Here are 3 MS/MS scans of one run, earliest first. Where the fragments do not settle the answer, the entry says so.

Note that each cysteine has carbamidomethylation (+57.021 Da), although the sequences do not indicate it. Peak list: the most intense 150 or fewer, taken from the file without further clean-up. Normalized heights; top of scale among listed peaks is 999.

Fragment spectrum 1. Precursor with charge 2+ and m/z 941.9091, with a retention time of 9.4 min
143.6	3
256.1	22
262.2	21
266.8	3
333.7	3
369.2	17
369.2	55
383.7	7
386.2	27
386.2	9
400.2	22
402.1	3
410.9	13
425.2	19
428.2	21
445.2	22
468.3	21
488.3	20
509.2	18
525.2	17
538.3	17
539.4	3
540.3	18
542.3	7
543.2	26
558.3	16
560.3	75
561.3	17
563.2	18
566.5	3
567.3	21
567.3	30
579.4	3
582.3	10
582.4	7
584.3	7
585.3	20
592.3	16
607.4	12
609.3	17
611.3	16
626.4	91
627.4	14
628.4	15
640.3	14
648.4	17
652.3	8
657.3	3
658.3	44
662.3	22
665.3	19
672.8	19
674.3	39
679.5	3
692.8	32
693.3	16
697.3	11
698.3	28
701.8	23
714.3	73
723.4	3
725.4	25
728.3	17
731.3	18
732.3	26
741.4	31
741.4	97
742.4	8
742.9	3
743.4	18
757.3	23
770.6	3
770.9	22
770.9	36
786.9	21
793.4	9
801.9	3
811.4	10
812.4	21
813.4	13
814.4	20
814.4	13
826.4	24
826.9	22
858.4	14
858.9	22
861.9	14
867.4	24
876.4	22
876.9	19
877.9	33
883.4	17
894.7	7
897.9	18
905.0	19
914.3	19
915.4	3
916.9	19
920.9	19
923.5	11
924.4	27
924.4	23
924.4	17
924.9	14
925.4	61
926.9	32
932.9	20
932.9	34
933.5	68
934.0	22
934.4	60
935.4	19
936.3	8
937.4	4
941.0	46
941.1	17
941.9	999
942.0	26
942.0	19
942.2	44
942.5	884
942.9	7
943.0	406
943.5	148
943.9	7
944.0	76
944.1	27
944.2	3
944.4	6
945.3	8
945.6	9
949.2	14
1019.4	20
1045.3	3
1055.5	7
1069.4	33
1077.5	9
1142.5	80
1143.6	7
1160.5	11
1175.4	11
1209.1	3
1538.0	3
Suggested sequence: QSQTDNGPNEADSAVHVN - high
Modifications: none
Cleavages seen: 12 of 17
Assignments: 369.2 [y3]; 468.3 [y4]; 626.4 [y6]; 741.4 [y7]; 812.4 [y8]; 1055.5 [y10]; 662.3 [y13++]; 770.6 [y15++]; 877.9 [y17++]; 445.2 [b4]; 560.3 [b5]; 674.3 [b6]; 731.3 [b7]; 1142.5 [b11]; 609.3 [y6-NH3]; 723.4 [y7-H2O]; 923.5 [y9-H2O]; 428.2 [b4-NH3]; 542.3 [b5-H2O]; 543.2 [b5-NH3]; 657.3 [b6-NH3]; 714.3 [b7-NH3]; 811.4 [b8-NH3]; 925.4 [b9-NH3]; 932.9 [p-H2O++]; 561.3 [b5 isotope]; 627.4 [y6 isotope]; 742.4 [y7 isotope]; 813.4 [y8 isotope]; 1143.6 [b11 isotope]

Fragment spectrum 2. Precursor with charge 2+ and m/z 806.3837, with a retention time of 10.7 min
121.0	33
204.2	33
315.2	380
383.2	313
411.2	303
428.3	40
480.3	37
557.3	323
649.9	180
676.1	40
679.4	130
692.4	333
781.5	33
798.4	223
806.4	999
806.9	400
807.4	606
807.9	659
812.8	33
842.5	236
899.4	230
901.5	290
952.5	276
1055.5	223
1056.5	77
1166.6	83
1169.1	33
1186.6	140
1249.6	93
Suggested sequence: DAQLDVEQGVGHTDK - low
Assignments: 557.3 [y5]; 315.2 [b3]; 428.3 [b4]; 899.4 [b8]; 1055.5 [b10]; 1249.6 [b12]; 676.1 [b13++]; 1166.6 [y11-H2O]; 411.2 [b4-NH3]; 1056.5 [b10 isotope]

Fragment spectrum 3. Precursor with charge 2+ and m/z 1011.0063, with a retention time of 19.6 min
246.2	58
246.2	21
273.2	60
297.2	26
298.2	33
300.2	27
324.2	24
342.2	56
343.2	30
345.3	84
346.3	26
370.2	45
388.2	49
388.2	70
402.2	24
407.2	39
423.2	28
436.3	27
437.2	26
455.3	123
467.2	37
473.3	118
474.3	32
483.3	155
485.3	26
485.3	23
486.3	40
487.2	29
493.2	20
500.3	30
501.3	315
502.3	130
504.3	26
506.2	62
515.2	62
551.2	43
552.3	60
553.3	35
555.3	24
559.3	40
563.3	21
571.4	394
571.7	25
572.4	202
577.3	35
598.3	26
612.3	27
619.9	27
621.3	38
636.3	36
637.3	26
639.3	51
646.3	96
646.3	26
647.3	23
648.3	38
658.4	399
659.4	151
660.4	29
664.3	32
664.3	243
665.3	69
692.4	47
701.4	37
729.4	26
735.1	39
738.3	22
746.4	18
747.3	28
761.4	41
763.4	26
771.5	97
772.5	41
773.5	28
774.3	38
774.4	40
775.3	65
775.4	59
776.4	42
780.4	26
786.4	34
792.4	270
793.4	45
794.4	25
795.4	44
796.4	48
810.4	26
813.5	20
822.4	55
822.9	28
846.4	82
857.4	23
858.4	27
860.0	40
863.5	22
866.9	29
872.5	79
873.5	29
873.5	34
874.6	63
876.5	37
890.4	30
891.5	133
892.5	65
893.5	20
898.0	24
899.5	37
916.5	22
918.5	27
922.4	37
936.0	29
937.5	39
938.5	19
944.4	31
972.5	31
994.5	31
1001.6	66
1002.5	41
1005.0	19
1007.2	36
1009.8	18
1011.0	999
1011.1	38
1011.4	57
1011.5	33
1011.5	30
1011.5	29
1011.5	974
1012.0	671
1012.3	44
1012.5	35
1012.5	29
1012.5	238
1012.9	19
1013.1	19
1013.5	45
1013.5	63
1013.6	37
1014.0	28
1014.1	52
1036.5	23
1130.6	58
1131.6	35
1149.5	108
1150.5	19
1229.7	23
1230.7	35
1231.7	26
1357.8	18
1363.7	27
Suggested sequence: GGSADIYQVEETLSPEVVK - high
Modifications: none
Cleavages seen: 14 of 18
Assignments: 246.2 [y2]; 345.3 [y3]; 474.3 [y4]; 571.4 [y5]; 658.4 [y6]; 771.5 [y7]; 872.5 [y8]; 1001.6 [y9]; 1130.6 [y10]; 1229.7 [y11]; 1357.8 [y12]; 273.2 [b4]; 388.2 [b5]; 501.3 [b6]; 664.3 [b7]; 792.4 [b8]; 891.5 [b9]; 1149.5 [b11]; 1363.7 [b13]; 370.2 [b5-H2O]; 483.3 [b6-H2O]; 646.3 [b7-H2O]; 774.4 [b8-H2O]; 775.3 [b8-NH3]; 473.3 [a6]; 636.3 [a7]; 863.5 [a9]; 502.3 [b6 isotope]; 659.4 [y6 isotope]; 665.3 [b7 isotope]; 772.5 [y7 isotope]; 793.4 [b8 isotope]; 892.5 [b9 isotope]; 1150.5 [b11 isotope]

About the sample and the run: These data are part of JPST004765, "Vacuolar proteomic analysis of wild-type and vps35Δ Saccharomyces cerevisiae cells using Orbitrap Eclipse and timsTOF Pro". Biological source: Saccharomyces cerevisiae. The sample: strain: BY4741; material: isolated vacuoles; genotype: vps35 deletion; time: stationary phase. Digestion: trypsin. Fragments were measured at unit resolution, so match them within 0.5 m/z.